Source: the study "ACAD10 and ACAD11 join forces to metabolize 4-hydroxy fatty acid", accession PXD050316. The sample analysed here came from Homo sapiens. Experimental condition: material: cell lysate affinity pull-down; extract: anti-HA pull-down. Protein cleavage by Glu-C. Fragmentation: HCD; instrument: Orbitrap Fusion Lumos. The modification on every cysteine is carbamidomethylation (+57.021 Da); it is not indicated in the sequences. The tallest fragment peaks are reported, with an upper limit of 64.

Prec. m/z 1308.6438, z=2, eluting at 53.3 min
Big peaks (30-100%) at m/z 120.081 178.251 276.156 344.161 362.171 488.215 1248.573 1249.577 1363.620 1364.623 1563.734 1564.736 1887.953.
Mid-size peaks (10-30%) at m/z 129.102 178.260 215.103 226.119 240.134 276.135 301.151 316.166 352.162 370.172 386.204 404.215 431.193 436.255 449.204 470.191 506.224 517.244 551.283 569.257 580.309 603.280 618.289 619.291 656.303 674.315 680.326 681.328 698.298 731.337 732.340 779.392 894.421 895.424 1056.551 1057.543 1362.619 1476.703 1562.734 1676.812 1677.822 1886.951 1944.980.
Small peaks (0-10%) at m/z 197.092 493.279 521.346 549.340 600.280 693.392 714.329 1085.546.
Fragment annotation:
mz,ion
276.156,y2
404.215,y3
551.283,y4
680.326,y5
779.392,y6
894.421,y7
1248.573,y10
1362.619,y11
1562.734,y13
215.103,b2
362.171,b3
449.204,b4
506.224,b5
603.280,b6
674.315,b7
731.337,b8
386.204,y3-H2O
197.092,b2-H2O
344.161,b3-H2O
431.193,b4-H2O
488.215,b5-H2O
656.303,b7-H2O
226.119,internal GPA
436.255,internal PAGPI
470.191,internal PQED
549.340,internal PAGPIL
569.257,internal PQEDV
698.298,internal PQEDVE
120.081,immonium F
Ranked matches:
1) (+42.01)-ATFSGPAGPILSLNPQEDVEFQKE, 0.99
Monoisotopic mass: 2615.2755 Da; Precursor error: -0.9 ppm; Share of listed intensity explained: 43%; Measured neutral mass: 2615.273 Da; Order not fixed by the main ion series: A1-T2, P9-L11, S12-L13, P15-E17, K23-E24